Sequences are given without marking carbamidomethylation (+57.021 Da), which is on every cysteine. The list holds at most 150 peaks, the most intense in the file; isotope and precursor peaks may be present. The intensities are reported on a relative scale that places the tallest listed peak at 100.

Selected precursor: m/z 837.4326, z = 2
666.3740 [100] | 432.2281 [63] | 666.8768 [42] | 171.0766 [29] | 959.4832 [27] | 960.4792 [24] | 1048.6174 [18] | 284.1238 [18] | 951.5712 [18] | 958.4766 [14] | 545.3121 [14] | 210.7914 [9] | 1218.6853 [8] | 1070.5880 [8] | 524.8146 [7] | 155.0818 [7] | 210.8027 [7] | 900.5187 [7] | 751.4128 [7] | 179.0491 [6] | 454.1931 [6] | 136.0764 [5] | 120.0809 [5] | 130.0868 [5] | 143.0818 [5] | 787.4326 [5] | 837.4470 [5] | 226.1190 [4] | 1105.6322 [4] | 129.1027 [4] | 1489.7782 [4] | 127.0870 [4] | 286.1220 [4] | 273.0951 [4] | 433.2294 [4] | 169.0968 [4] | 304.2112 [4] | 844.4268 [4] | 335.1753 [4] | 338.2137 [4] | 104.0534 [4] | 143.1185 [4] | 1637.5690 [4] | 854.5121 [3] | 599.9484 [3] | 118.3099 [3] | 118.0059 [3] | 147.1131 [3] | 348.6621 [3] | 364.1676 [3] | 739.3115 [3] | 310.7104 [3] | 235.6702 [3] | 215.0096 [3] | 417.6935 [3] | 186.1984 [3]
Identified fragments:
147.1131 y1+
335.1753 y3+
432.2281 y4+
545.3121 y5+
854.5121 y8+
951.5712 y9+
1048.6174 y10+
524.8146 y10++
1218.6853 y12+
666.3740 y13++
751.4128 y15++
129.1027 y1-H2O+
130.0868 y1-NH3+
127.0870 GP-CO internal
143.0818 P(+15.99)G-CO internal
155.0818 GP internal
171.0766 P(+15.99)G internal
284.1238 P(+15.99)GP(+15.99) internal
286.1220 PGM internal
454.1931 P(+15.99)GP(+15.99)P(+15.99)G internal
104.0534 imm M
433.2294 y4+ 13C
666.8768 y13++ 13C
Proposed sequence: GDP(+15.99)GP(+15.99)P(+15.99)GPPPVILPGMK
Assignment confidence: 75%

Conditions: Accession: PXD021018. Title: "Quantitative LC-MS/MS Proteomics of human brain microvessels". Sample from Homo sapiens. Sample details: material: brain microvessels; extract: tryptic peptides (FASP). Cleaved with trypsin. Instrument: Q Exactive HF, HCD.